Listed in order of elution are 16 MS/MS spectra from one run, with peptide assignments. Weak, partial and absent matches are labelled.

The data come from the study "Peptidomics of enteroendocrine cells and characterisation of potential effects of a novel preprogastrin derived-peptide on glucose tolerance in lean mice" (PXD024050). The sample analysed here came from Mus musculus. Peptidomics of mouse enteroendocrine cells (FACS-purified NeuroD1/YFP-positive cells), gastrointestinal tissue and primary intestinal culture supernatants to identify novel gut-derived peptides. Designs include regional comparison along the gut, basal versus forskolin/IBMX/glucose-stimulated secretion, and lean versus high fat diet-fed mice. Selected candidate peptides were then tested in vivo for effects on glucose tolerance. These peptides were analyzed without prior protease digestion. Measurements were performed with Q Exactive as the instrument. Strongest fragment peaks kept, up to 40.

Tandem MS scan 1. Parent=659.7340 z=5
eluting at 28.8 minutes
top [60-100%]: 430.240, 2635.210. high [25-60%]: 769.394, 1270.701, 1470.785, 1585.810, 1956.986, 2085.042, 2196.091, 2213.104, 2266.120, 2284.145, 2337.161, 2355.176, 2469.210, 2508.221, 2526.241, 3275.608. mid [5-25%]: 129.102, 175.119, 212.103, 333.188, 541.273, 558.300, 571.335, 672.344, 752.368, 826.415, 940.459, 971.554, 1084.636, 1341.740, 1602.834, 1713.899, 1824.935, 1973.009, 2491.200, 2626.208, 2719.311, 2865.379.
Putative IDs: not identified

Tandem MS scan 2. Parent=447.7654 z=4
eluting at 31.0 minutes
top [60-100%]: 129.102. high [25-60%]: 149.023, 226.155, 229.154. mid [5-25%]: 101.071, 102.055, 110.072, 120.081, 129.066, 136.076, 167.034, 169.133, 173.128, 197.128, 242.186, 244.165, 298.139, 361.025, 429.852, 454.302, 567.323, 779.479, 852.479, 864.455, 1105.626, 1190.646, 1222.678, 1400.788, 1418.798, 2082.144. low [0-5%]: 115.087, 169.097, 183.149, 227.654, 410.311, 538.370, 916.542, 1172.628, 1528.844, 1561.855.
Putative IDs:
1) GALKPVGNAKPAETPKPI (confidence 90%)
Calculated mass: 1787.0305 Da; Bond coverage: 6 of 17
Labelled peaks: [(101.071, "a2"), (102.055, "immonium E"), (129.066, "b2"), (227.654, "y4^2"), (229.154, "y2"), (298.139, "int. PAE"), (454.302, "y4"), (567.323, "int. PVGNAK"), (852.479, "y8"), (1222.678, "y12"), (1400.788, "y14-18"), (1418.798, "y14")]

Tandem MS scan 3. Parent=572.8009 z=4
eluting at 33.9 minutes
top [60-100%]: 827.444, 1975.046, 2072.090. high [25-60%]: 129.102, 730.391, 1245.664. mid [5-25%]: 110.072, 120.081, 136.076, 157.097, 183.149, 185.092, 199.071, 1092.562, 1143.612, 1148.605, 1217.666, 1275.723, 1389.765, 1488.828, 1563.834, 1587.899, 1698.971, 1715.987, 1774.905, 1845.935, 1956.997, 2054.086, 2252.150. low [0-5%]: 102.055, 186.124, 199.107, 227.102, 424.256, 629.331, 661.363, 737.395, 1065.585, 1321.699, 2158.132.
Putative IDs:
1) [Acetyl]-SSPPEGKLETKAGHPPAVKAGGM (confidence 90%)
Calculated mass: 2287.1631 Da; Bond coverage: 7 of 22
Labelled peaks: [(102.055, "a1"), (110.072, "immonium H"), (157.097, "int. SP-28"), (185.092, "int. SP"), (186.124, "int. GK"), (199.071, "b2-18"), (199.107, "int. PE-28"), (227.102, "int. PE"), (661.363, "y14^2"), (730.391, "y8"), (827.444, "y9"), (1092.562, "y12"), (1321.699, "y14"), (1563.834, "y16"), (1975.046, "y20"), (2054.086, "y21-18"), (2072.090, "y21")]

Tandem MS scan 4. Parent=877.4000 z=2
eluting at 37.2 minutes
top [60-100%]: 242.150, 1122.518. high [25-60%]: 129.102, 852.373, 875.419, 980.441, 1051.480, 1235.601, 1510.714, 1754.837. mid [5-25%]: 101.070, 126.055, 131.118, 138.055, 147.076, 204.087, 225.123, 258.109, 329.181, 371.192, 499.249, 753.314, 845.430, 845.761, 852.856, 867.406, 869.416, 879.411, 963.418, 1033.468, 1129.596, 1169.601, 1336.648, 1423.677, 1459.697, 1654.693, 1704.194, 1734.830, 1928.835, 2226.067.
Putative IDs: unassigned

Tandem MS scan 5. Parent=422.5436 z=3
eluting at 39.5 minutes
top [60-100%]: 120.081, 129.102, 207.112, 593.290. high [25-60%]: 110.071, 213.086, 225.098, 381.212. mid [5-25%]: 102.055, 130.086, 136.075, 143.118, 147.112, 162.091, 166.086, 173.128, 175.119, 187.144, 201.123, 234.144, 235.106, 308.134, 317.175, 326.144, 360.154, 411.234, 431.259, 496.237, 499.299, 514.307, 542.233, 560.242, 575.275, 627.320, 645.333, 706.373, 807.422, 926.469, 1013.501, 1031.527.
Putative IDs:
1) SFSHTLPDFSK (confidence 99%)
Calculated mass: 1264.6088 Da; Bond coverage: 8 of 10
Labelled peaks: [(110.071, "immonium H"), (120.081, "immonium F"), (129.102, "y1-18"), (130.086, "y1-17"), (147.112, "y1"), (207.112, "a2"), (213.086, "int. PD"), (225.098, "int. SH"), (234.144, "y2"), (235.106, "b2"), (308.134, "int. SHT-18"), (326.144, "int. SHT"), (360.154, "int. PDF"), (381.212, "y3"), (496.237, "y4"), (542.233, "b5-18"), (560.242, "b5"), (575.275, "y5-18"), (593.290, "y5"), (706.373, "y6"), (807.422, "y7"), (926.469, "y8-18"), (1013.501, "y9-18")]

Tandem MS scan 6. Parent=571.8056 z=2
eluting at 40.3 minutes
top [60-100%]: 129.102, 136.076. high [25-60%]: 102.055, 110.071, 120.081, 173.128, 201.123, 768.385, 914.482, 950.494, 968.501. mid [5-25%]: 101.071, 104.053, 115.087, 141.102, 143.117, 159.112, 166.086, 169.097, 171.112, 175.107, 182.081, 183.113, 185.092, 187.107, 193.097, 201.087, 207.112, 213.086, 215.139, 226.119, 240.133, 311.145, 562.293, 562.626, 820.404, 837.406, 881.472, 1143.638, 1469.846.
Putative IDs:
1) KPEQLGDISVG (confidence 90%)
Calculated mass: 1141.5979 Da; Bond coverage: 3 of 10
Labelled peaks: [(101.071, "immonium Q"), (102.055, "immonium E"), (175.107, "y2"), (768.385, "b7"), (881.472, "b8"), (950.494, "b9-18"), (968.501, "b9")]

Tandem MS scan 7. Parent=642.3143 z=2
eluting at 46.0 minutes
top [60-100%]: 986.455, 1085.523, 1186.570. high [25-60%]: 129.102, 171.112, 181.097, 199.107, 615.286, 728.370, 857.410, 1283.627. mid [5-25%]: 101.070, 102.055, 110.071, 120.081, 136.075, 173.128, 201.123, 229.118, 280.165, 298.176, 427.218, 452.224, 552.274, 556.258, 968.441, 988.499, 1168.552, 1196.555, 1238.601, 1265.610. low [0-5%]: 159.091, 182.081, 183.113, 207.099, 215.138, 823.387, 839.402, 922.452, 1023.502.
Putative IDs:
1) PTVEELYRNY (confidence 99%)
Calculated mass: 1282.6194 Da; Bond coverage: 9 of 9
Labelled peaks: [(102.055, "immonium E"), (136.075, "immonium Y"), (171.112, "a2"), (173.128, "int. TV-28"), (181.097, "b2-18"), (182.081, "y1"), (183.113, "int. TV-18"), (199.107, "b2"), (201.123, "int. TV"), (229.118, "int. VE"), (280.165, "b3-18"), (298.176, "b3"), (427.218, "b4"), (452.224, "y3"), (556.258, "b5"), (615.286, "y4"), (728.370, "y5"), (839.402, "y6-18"), (857.410, "y6"), (968.441, "y7-18"), (986.455, "y7"), (988.499, "b8"), (1085.523, "y8"), (1168.552, "y9-18"), (1186.570, "y9"), (1283.627, "parent")]

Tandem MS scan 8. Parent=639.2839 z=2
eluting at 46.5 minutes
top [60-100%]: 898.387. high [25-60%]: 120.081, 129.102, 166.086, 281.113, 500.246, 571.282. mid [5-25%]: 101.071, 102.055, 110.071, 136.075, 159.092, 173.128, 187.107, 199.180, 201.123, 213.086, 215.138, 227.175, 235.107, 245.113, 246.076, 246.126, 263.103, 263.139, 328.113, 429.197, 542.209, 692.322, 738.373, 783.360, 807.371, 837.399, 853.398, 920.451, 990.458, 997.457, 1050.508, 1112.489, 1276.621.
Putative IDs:
1) RDLDAPDDVDF (confidence 98%)
Calculated mass: 1276.5572 Da; Bond coverage: 6 of 10
Labelled peaks: [(120.081, "immonium F"), (166.086, "y1"), (213.086, "int. PD"), (263.103, "y2-18"), (281.113, "y2"), (328.113, "int. PDD"), (500.246, "b4"), (542.209, "int. PDDVD"), (571.282, "b5"), (783.360, "b7"), (898.387, "b8"), (997.457, "b9"), (1112.489, "b10")]

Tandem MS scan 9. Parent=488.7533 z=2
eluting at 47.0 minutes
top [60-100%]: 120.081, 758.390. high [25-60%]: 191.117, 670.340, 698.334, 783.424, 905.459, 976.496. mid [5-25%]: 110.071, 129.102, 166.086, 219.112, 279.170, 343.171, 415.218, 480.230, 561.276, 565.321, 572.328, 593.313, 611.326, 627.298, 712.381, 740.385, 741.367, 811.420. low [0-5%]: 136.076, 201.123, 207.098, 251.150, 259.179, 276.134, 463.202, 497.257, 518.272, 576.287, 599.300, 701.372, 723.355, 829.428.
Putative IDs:
1) AFGERHLF (confidence 98%)
Calculated mass: 975.4926 Da; Bond coverage: 7 of 7
Labelled peaks: [(110.071, "immonium H"), (120.081, "immonium F"), (166.086, "y1"), (191.117, "a2"), (219.112, "b2"), (251.150, "int. HL"), (276.134, "b3"), (279.170, "y2"), (343.171, "int. GER"), (480.230, "int. GERH"), (561.276, "b5"), (572.328, "y4"), (670.340, "a6"), (698.334, "b6"), (701.372, "y5"), (740.385, "y6-18"), (741.367, "y6-17"), (758.390, "y6"), (783.424, "a7"), (811.420, "b7"), (905.459, "y7"), (976.496, "parent")]

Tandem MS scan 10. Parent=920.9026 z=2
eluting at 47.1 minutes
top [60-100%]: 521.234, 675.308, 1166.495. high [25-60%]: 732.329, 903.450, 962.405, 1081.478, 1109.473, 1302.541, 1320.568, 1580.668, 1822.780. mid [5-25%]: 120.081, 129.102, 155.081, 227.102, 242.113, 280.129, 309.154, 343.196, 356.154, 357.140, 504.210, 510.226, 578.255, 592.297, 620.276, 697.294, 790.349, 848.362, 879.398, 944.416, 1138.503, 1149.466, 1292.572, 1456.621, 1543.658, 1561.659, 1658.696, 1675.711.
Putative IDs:
1) GFGDSRGGGGNFGPGPGSNF (confidence 99%)
Calculated mass: 1839.7925 Da; Bond coverage: 10 of 19
Labelled peaks: [(120.081, "immonium F"), (155.081, "int. GP"), (242.113, "int. PGS"), (280.129, "y2"), (309.154, "int. GPGP"), (356.154, "int. PGSN"), (504.210, "y5-17"), (510.226, "int. PGPGSN"), (521.234, "y5"), (578.255, "y6"), (620.276, "b6"), (675.308, "y7"), (732.329, "y8"), (790.349, "y17^2"), (848.362, "b10"), (879.398, "y9"), (962.405, "b11"), (1081.478, "a12"), (1109.473, "b12"), (1138.503, "a13"), (1149.466, "b13-17"), (1166.495, "b13"), (1292.572, "a15"), (1320.568, "b15"), (1456.621, "b17-18"), (1543.658, "b18-18"), (1658.696, "b19-17"), (1675.711, "b19")]

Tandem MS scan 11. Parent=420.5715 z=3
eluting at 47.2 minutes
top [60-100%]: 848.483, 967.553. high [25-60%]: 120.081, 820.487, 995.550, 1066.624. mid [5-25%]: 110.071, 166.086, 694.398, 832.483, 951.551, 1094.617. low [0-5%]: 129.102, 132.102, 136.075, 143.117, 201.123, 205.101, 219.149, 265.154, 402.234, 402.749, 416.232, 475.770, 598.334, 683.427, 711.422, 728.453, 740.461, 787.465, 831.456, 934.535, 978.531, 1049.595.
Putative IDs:
1) PVTNGLKDGIVF (confidence 80%)
Labelled peaks: [(120.081, "immonium F"), (166.086, "y1"), (201.123, "int. VT"), (265.154, "y2"), (416.232, "y8-17^2"), (831.456, "y8-17"), (848.483, "y8"), (967.553, "a10"), (978.531, "b10-17"), (995.550, "b10"), (1066.624, "a11"), (1094.617, "b11")]

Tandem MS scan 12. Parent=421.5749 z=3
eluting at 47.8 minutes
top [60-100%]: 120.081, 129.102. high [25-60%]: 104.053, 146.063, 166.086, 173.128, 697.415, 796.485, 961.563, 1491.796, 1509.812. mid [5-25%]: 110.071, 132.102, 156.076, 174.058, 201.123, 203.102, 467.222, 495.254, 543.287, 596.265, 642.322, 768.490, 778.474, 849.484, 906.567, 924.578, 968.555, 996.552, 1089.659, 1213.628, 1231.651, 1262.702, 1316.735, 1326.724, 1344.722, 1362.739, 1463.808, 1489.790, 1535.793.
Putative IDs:
1) [Acetyl]-MKPARLMKVF (confidence 60%)
Labelled peaks: [(104.053, "immonium M"), (120.081, "immonium F"), (146.063, "a1"), (166.086, "y1"), (174.058, "b1"), (697.415, "int. PARLMK"), (961.563, "y8"), (1089.659, "y9")]

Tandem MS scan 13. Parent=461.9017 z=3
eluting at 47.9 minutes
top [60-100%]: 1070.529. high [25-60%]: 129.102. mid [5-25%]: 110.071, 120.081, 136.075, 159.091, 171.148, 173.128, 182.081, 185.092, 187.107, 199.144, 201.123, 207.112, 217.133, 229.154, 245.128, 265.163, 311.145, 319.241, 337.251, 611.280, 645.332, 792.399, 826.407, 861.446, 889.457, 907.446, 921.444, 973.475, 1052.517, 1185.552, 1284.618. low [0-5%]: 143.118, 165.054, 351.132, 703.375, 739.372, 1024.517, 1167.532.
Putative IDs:
1) VVDPFSKKDWY (confidence 99%)
Calculated mass: 1382.6871 Da; Bond coverage: 8 of 10
Labelled peaks: [(120.081, "immonium F"), (136.075, "immonium Y"), (159.091, "immonium W"), (171.148, "a2"), (182.081, "y1"), (199.144, "b2"), (217.133, "int. PF-28"), (245.128, "int. PF"), (611.280, "y4"), (703.375, "int. PFSKKD"), (739.372, "y5"), (826.407, "y6"), (973.475, "y7"), (1052.517, "y8-18"), (1070.529, "y8"), (1185.552, "y9"), (1284.618, "y10")]

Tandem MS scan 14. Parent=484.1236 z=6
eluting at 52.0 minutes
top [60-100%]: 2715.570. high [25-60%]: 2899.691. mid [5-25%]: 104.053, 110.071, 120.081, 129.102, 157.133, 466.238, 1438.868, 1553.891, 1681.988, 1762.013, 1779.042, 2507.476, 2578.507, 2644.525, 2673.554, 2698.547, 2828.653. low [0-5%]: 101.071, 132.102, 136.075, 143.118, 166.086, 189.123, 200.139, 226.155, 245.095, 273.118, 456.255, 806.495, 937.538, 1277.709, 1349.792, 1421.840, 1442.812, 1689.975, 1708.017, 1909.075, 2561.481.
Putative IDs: unassigned

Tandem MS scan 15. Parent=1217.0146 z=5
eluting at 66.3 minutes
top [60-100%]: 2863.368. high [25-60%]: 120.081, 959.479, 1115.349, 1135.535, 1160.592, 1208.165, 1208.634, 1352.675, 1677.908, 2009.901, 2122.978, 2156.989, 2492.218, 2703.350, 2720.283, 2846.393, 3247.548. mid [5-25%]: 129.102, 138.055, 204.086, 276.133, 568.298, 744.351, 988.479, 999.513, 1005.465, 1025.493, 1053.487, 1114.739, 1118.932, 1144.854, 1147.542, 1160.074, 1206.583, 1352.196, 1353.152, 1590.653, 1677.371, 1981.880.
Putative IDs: none found

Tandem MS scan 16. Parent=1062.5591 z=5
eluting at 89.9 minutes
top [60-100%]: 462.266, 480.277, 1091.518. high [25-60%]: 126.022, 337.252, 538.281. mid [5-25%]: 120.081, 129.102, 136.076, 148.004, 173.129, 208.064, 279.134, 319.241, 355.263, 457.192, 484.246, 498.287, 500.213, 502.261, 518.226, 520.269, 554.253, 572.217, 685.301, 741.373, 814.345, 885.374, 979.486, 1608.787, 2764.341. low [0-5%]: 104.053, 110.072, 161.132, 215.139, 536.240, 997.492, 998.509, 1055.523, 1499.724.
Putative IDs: no confident match